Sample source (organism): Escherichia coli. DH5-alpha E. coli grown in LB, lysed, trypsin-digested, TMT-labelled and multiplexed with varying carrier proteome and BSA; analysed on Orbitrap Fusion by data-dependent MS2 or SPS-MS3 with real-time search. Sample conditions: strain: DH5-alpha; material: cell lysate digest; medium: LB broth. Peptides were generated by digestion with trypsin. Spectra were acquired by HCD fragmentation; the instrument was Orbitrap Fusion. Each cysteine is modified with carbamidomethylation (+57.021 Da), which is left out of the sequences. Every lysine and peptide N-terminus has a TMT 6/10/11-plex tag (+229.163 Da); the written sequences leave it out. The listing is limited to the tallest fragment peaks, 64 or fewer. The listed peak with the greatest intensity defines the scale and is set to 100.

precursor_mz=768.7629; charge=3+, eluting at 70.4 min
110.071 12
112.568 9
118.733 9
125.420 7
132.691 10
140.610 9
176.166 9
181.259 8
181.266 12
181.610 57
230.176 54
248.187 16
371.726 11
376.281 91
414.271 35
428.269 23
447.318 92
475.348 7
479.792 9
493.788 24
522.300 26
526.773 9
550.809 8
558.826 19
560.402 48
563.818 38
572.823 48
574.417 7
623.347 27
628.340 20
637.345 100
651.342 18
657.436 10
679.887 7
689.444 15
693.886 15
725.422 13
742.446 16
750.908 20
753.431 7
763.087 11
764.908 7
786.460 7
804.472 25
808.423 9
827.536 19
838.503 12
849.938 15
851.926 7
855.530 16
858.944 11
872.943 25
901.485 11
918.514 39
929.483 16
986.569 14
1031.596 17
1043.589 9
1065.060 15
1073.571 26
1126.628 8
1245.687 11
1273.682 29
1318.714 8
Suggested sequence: RGELGIMGTELNS[Formyl]ELAK (prob. 90%)
Modified residues: formylation on S13 | Chemical formula: C93[13C]8H172N24[15N]2O32S | Calculated monoisotopic mass: 2303.2561 Da | Precursor error: +4.7 ppm | Bonds covered: 12 of 16 | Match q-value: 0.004 | Protein: Periplasmic serine endoprotease DegP (degP, P0C0V1) | Location: 288-304 | Organism: Escherichia coli | Order taken from the database: R1-G5
Fragment matches: b(10)^2 637.345; y(2) 447.318; y(1) 376.281; b(9)^2 572.823; y(3) 560.402; y(6) 918.514; b(9)-18^2 563.818; b(10) 1273.682; b(8)^2 522.300; b(14)^2 872.943; y(5) 804.472; b(7)^2 493.788; b(6)^2 428.269; b(12)^2 750.908; b(10)-18^2 628.340; a(6) 827.536; y(10)-17^2 651.342; y(7) 1031.596; b(5) 742.446; b(6) 855.530; b(15)^2 929.483; y(4) 689.444; b(11)^2 693.886; b(7) 986.569; b(5)-17 725.422; b(6)-17 838.503; parent-17^3 763.087; y(6)-17 901.485; a(10) 1245.687; b(5)^2 371.726; b(13)^2 808.423; b(8) 1043.589; y(10) 1318.714; b(9)-18 1126.628; y(5)-18 786.460